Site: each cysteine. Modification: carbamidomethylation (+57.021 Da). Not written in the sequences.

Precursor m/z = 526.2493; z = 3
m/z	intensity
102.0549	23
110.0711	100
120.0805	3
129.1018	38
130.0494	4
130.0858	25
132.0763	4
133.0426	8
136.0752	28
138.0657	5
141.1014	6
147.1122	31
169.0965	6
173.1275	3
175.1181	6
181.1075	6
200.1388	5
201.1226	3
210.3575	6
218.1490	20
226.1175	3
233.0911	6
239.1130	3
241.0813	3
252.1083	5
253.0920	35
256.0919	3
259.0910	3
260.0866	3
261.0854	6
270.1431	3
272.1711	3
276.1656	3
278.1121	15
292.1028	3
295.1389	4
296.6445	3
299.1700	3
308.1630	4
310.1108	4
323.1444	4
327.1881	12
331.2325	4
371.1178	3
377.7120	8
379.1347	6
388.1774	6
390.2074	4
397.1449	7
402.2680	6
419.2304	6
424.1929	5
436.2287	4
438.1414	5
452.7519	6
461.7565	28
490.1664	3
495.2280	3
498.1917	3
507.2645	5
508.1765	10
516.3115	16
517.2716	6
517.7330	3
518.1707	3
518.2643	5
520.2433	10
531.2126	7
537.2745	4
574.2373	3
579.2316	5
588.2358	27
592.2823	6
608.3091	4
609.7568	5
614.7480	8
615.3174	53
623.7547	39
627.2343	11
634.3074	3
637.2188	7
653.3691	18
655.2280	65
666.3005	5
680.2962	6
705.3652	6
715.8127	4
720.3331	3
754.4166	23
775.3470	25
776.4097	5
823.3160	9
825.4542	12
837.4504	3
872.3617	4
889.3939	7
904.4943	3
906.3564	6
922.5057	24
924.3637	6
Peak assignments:
* 102.0549 = immonium E
* 110.0711 = immonium H
* 129.1018 = y1-H2O
* 130.0858 = y1-NH3
* 141.1014 = internal PA-CO
* 147.1122 = y1
* 169.0965 = internal PA
* 200.1388 = y2-H2O
* 201.1226 = y2-NH3
* 218.1490 = y2
* 239.1130 = internal TH
* 241.0813 = internal EE-H2O
* 252.1083 = internal HN
* 253.0920 = b2
* 259.0910 = internal EE
* 260.0866 = internal DGS
* 270.1431 = internal PAT
* 292.1028 = b3-H2O
* 299.1700 = internal NAL
* 310.1108 = b3
* 323.1444 = internal HNA
* 327.1881 = y6^2+
* 331.2325 = y3
* 377.7120 = y7^2+
* 379.1347 = b4-H2O
* 397.1449 = b4
* 402.2680 = y4
* 424.1929 = internal ATHN
* 436.2287 = internal HNAL
* 452.7519 = y9-H2O^2+
* 461.7565 = y9^2+
* 508.1765 = b5-H2O
* 516.3115 = y5
* 517.2716 = y10-H2O^2+
* 520.2433 = p-H2O^3+
* 531.2126 = b10^2+
* 579.2316 = b11-H2O^2+
* 588.2358 = b11^2+
* 592.2823 = internal PATHNA
* 614.7480 = b12-H2O^2+
* 623.7547 = b12^2+
* 627.2343 = a6
* 637.2188 = b6-H2O
* 653.3691 = y6
* 655.2280 = b6
* 680.2962 = b13^2+
* 715.8127 = b14^2+
* 720.3331 = y14^2+
* 754.4166 = y7
* 823.3160 = b8
* 825.4542 = y8
* 904.4943 = y9-H2O
* 906.3564 = b9-H2O
* 922.5057 = y9
* 924.3637 = b9
Top hit: HDGSEEPATHNALAK
Est. probability: 99%
Calculated mass: 1575.7277 Da
Mass error: -1.1 ppm
Share of listed intensity explained: 71%
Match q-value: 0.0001
Protein: Clathrin heavy chain (LOC116303332, A0A6P8IR16)
Protein positions: 868-882
Cleavage: one end was not made by the enzyme
Stretches of unproven order: none

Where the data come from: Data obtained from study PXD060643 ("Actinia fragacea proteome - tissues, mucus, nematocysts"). Species of origin: Actinia fragacea. Sample conditions: extract: SDT buffer protein extract, trypsin digest. The proteins had been digested by trypsin. Acquisition: HCD on Q Exactive HF.